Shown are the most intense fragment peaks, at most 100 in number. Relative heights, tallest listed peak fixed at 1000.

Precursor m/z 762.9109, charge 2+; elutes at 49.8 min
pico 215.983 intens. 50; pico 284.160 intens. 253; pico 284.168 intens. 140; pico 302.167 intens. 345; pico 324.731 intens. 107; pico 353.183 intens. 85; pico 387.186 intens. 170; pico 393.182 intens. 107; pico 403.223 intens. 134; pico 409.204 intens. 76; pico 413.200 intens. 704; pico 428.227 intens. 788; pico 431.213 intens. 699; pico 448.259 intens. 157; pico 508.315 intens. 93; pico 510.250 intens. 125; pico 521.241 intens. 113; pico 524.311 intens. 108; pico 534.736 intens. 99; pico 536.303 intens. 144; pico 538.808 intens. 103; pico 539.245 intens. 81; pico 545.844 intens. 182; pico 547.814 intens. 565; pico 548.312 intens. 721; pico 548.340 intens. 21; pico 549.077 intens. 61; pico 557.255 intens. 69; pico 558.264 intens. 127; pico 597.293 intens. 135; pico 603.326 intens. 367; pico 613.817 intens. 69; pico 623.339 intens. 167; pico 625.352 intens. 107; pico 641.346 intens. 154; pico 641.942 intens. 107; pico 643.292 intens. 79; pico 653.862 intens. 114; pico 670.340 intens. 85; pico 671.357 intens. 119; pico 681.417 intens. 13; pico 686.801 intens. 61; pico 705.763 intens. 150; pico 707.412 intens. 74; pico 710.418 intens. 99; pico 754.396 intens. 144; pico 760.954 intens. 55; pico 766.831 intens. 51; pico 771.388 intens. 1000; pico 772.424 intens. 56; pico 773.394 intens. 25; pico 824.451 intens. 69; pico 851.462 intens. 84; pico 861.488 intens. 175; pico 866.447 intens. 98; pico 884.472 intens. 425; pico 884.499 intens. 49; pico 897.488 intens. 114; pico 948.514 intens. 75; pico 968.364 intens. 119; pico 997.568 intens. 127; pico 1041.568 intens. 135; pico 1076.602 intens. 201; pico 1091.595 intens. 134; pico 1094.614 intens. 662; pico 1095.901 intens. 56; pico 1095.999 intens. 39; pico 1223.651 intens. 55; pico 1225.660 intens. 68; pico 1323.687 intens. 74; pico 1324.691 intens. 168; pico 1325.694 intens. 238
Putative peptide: SITEPIITLEGHSK
Posterior probability: 99%
Elemental formula: C67H113N17O23
Calculated mass: 1523.8195 Da
Error: -8.0 ppm
Explained intensity: 65%
Protein's organism: Bos taurus
Neutral mass: 1523.807 Da
Peak labels: 284.16 b3-H2O | 302.17 b3 | 413.20 b4-H2O | 428.23 y4 | 431.21 b4 | 510.25 b5-H2O | 538.81 y10-H2O²⁺ | 539.25 y5-H2O | 547.81 y10²⁺ | 548.31 y10²⁺ 13C | 557.26 y5 | 603.33 y11-H2O²⁺ | 623.34 b6-H2O | 641.35 b6 | 653.86 y12-H2O²⁺ | 670.34 y6 | 754.40 precursor-NH3²⁺ | 771.39 y7 | 884.47 y8 | 997.57 y9 | 1076.60 y10-H2O | 1094.61 y10 | 1223.65 y11 | 1324.69 y12 | 1325.69 y12 13C

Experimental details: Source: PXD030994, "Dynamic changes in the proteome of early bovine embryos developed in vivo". The analysed material came from Bos taurus. Sample details: strain: Holstein (donor dams); material: pooled embryos; setting: developed in vivo; time: blastocyst. The proteins underwent trypsin digestion. Spectra were acquired on timsTOF Pro.